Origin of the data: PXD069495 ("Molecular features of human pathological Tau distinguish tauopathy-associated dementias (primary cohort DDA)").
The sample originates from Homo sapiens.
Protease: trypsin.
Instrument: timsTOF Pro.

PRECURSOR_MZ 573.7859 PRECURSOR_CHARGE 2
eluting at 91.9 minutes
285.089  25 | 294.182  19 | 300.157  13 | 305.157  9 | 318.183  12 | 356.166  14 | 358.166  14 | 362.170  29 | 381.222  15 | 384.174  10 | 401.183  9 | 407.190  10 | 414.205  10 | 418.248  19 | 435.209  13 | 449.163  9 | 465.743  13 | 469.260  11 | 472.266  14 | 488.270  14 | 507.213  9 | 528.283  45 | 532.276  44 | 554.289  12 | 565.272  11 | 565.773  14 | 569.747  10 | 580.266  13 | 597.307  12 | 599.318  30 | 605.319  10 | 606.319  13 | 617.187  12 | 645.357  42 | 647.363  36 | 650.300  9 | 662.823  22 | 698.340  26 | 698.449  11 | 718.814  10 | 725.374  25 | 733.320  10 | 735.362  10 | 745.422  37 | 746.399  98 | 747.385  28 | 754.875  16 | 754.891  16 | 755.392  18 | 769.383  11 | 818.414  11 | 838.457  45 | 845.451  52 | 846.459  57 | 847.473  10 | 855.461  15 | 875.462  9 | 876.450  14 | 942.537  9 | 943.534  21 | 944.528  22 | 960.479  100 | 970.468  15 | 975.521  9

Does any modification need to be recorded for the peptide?
No.

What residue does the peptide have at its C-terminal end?
The residue is lysine (K).

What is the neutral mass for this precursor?
First m/z − 1.00728, then × 2: 1145.557 Da.

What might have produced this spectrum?
WDVFAFSFK, probability 0.99

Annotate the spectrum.
960.479 -> y8; 746.399 -> y6; 846.459 -> y7 M+1; 845.451 -> y7; 528.283 -> y4; 599.318 -> y5; 362.170 -> internal DVF; 294.182 -> y2; 565.773 -> precursor-NH3++ M+1; 300.157 -> y5++; 318.183 -> internal VFA; 565.272 -> precursor-NH3++; 401.183 -> b3